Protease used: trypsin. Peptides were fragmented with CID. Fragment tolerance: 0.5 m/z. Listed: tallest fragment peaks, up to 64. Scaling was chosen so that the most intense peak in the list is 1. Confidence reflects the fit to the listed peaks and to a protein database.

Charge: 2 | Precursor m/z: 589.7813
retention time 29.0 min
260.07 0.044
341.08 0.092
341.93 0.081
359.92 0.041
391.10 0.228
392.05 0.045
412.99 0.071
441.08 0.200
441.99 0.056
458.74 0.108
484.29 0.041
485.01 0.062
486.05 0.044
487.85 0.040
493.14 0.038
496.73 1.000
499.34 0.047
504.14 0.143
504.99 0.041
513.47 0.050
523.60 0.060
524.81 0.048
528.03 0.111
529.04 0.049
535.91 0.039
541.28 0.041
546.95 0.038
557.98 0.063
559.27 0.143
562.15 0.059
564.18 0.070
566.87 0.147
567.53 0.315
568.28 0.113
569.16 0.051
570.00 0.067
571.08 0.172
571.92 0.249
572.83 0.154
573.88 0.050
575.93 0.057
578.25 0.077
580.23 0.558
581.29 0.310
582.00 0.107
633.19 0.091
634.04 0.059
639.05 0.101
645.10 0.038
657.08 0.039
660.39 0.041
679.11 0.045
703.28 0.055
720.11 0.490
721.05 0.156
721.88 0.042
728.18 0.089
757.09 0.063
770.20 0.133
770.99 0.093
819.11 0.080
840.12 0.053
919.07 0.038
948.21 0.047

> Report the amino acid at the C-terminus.
R (arginine).

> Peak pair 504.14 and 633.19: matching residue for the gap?
They sit 129.05 apart, and that matches glutamate (E) (residue mass 129.04).

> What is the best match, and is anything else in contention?
#1 ETEVSELSER	99%

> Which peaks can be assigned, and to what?
391.10	y3
392.05	y3 isotope
441.08	b4-H2O
441.99	b4-H2O isotope
504.14	y4
504.99	y4 isotope
528.03	b5-H2O
529.04	b5-H2O isotope
633.19	y5
657.08	b6-H2O
703.28	y6-NH3
720.11	y6
721.05	y6 isotope
770.20	b7-H2O

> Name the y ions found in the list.
y3, y4, y5 and y6.

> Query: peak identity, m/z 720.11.
The identity of the m/z 720.11 peak is y6: the last 6 residues (SELSER), charge 1+.

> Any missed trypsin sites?
None were missed.